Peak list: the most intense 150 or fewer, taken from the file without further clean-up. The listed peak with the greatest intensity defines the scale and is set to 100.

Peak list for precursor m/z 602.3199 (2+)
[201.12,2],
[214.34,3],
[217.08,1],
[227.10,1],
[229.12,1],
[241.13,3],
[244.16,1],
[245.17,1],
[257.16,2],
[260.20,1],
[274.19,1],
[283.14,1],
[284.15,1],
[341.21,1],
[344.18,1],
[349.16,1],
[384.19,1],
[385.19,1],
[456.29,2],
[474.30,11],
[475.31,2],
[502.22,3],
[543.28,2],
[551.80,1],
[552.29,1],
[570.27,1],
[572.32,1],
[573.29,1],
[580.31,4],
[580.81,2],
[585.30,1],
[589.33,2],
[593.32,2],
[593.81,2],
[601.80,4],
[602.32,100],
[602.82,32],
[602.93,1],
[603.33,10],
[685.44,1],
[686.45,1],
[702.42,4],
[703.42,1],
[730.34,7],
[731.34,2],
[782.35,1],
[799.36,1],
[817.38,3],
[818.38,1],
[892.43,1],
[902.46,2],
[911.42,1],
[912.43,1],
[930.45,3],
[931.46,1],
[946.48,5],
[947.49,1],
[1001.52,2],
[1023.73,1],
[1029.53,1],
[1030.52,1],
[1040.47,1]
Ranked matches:
1) TREDLDSLVR, secure, 99%
Modified residues: none; Formula: C49H86N16O19; Precursor mass error: -0.2 ppm; Share of listed intensity explained: 79%; Source protein: L-xylulose reductase (Dcxr, Q920P0); Protein's organism: Rattus norvegicus; Residues the ladder does not order: E3-D4
Annotation:
229.12,internal DL
241.13,b2-NH3
257.16,y2-NH3
274.19,y2
456.29,y4-H2O
474.30,y4
502.22,b4
543.28,y9-NH3(2+)
551.80,y9(2+)
589.33,y5
593.32,precursor-H2O(2+)
593.81,precursor-NH3(2+)
602.32,precursor(2+)
602.82,precursor(2+)+i
702.42,y6
703.42,y6+i
730.34,b6
731.34,b6+i
799.36,b7-H2O
817.38,b7
818.38,b7+i
902.46,a8
930.45,b8
931.46,b8+i
946.48,y8
947.49,y8+i
1029.53,b9

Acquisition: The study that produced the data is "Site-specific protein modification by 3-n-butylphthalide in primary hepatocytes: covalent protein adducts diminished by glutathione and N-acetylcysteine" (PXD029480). The sample analysed here came from Rattus norvegicus. The digest was prepared with trypsin. Measurements were performed with Q Exactive HF-X as the instrument.